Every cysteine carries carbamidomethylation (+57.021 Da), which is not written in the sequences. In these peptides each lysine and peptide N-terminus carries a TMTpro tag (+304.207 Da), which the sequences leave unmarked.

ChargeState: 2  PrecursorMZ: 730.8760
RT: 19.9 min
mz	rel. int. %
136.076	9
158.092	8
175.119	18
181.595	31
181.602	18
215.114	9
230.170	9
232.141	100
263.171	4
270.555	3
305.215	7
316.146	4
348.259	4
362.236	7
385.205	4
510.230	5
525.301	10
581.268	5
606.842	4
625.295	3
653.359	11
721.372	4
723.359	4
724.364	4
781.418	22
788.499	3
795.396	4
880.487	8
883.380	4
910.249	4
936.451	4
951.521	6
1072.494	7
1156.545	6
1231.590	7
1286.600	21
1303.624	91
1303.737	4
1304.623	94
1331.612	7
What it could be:
  GYQQVAYDGR - 0.99
Explained intensity: 40% | Bonds covered: 8 of 9 | Taxon: Mus musculus | Order not fixed by the main ion series: Y7-D8
Peak assignments:
- 175.119: y1+ +R
- 232.141: y2+ +G
- 510.230: y4+ +YD
- 581.268: y5+ +A
- 936.451: y8+ +QQV
- 362.236: b1+ +G
- 525.301: b2+ +Y
- 653.359: b3+ +Q
- 781.418: b4+ +Q
- 880.487: b5+ +V
- 951.521: b6+ +A
- 158.092: y1-NH3+
- 215.114: y2-NH3+
- 136.076: immonium Y
- 305.215: intact tag

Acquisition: The specimen is from Mus musculus. Sample conditions: material: liver; mixed channels: liver from 8 mouse strains (129S1/SvImJ, A/J, C57BL/6J, CAST/EiJ, NOD/ShiLtJ, NZO/HlLtJ, PWK/PhJ, WSB/EiJ). Peptides were generated by digestion with trypsin. The mass spectrometer used was Orbitrap Eclipse, with HCD as the fragmentation method.